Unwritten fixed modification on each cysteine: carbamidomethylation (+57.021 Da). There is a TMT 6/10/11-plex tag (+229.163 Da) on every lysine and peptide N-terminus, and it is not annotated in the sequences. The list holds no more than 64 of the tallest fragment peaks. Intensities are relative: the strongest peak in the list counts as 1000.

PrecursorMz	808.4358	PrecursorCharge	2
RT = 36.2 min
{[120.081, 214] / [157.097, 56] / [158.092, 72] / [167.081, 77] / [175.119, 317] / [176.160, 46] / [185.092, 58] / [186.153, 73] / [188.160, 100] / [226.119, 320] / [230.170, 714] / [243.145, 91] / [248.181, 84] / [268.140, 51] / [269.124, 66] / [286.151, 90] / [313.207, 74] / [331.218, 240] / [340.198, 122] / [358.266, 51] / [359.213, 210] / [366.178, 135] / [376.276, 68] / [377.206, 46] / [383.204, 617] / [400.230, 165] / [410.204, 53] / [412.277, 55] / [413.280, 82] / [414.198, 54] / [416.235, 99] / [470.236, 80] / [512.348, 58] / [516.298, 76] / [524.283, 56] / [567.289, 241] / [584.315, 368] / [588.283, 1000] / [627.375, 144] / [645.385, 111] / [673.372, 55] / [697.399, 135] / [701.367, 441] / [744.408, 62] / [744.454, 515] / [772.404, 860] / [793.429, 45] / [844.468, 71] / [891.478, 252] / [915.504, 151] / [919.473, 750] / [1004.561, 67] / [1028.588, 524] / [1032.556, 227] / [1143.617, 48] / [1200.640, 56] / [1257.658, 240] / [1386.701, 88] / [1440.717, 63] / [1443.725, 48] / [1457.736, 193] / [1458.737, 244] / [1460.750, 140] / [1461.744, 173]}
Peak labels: 175.119 (y1 +R), 400.230 (y3 +PQ), 584.315 (y5 +PS), 697.399 (y6 +I), 844.468 (y7 +F), 915.504 (y8 +A), 1028.588 (y9 +I), 1143.617 (y10 +D), 1200.640 (y11 +G), 1257.658 (y12 +G), 359.213 (b1 +E), 416.235 (b2 +G), 588.283 (b4 +GD), 701.367 (b5 +I), 772.404 (b6 +A), 919.473 (b7 +F), 1032.556 (b8 +I), 158.092 (y1-NH3), 286.151 (y2-NH3), 383.204 (y3-NH3), 470.236 (y4-NH3), 567.289 (y5-NH3), 340.198 (y6-H2O²⁺), 331.218 (a1), 673.372 (a5), 744.408 (a6), 891.478 (a7), 1004.561 (a8), 157.097 (PS-CO internal), 167.081 (PS-H2O internal), 185.092 (PS internal), 226.119 (PQ internal), 410.204 (PSPQ internal), 120.081 (imm F), 230.170 (whole tag)
Putative peptide: EGGDIAFIPSPQR
Certainty: almost certain
Formula: C69[13C]4H115N18[15N]O22
Calculated monoisotopic mass: 1614.8569 Da
Error: +0.1 ppm
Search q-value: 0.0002
Source protein: Voltage-dependent L-type calcium channel subunit beta-3 (Cacnb3, P54287)
Organism: Rattus norvegicus
Observed mass: 1614.857 Da
Order taken from the database: P9-S10, P11-Q12

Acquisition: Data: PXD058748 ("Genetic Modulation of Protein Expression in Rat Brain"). Species sampled: Rattus norvegicus. The sample: material: whole brain. Proteins were digested with trypsin. Setup: Orbitrap Fusion, HCD.